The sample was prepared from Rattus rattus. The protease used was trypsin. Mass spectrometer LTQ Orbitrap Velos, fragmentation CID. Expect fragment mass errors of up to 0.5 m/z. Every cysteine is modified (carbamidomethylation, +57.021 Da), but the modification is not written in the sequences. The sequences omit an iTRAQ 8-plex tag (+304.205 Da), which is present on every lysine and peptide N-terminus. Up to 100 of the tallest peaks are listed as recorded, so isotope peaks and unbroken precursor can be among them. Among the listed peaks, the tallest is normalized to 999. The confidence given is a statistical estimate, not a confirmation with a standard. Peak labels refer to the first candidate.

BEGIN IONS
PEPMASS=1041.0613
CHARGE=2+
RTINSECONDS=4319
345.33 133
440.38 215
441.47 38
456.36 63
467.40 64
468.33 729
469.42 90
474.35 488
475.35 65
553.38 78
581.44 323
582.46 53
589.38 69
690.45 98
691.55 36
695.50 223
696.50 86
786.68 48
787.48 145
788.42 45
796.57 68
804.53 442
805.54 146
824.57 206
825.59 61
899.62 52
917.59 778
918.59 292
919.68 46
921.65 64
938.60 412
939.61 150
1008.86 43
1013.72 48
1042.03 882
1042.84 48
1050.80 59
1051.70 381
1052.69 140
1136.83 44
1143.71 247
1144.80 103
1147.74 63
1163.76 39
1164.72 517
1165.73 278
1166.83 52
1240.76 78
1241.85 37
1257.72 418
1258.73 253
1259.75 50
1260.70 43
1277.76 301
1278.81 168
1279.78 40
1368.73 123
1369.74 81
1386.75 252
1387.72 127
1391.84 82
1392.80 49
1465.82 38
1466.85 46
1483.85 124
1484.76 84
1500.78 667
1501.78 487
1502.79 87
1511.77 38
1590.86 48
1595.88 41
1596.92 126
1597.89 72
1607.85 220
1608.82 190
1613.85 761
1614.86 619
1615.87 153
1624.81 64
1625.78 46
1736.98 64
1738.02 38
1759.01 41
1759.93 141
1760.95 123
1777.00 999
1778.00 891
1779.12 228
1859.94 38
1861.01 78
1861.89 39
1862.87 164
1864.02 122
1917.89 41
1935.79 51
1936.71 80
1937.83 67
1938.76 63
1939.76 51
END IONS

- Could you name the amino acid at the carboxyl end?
  R, arginine.

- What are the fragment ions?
    345.33 y3
  474.35 y4
  589.38 y5
  690.45 y6
  804.53 y7
  917.59 y8
  1143.71 y10
  1257.72 y11
  1386.75 y12
  1500.78 y13
  1613.85 y14
  468.33 b1
  581.44 b2
  695.50 b3
  824.57 b4
  938.60 b5
  1051.70 b6
  1164.72 b7
  1277.76 b8
  1391.84 b9
  1607.85 b11
  1736.98 b12
  456.36 y4-H2O
  787.48 y7-NH3
  899.62 y8-H2O
  1240.76 y11-NH3
  1368.73 y12-H2O
  1483.85 y13-NH3
  1595.88 y14-H2O
  1596.92 y14-NH3
  921.65 b5-NH3
  1147.74 b7-NH3
  1590.86 b11-NH3
  440.38 a1
  553.38 a2
  796.57 a4
  469.42 b1 M+1
  475.35 y4 M+1
  582.46 b2 M+1
  691.55 y6 M+1
  696.50 b3 M+1
  788.42 y7-NH3 M+1
  805.54 y7 M+1
  825.59 b4 M+1
  918.59 y8 M+1
  939.61 b5 M+1
  1052.69 b6 M+1
  1144.80 y10 M+1
  1165.73 b7 M+1
  1241.85 y11-NH3 M+1
  1258.73 y11 M+1
  1278.81 b8 M+1
  1387.72 y12 M+1
  1392.80 b9 M+1
  1484.76 y13-NH3 M+1
  1501.78 y13 M+1
  1597.89 y14-NH3 M+1
  1608.82 b11 M+1
  1614.86 y14 M+1
  1738.02 b12 M+1

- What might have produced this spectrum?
  YINENLIINTDELGR
Posterior probability: 0.99
Other possibilities: none

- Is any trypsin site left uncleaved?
  It has none.

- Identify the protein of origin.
  T-complex protein 1 subunit alpha (Tcp1, P28480, Rattus norvegicus), residues 131 to 145 (other genes whose proteins hold it: 1).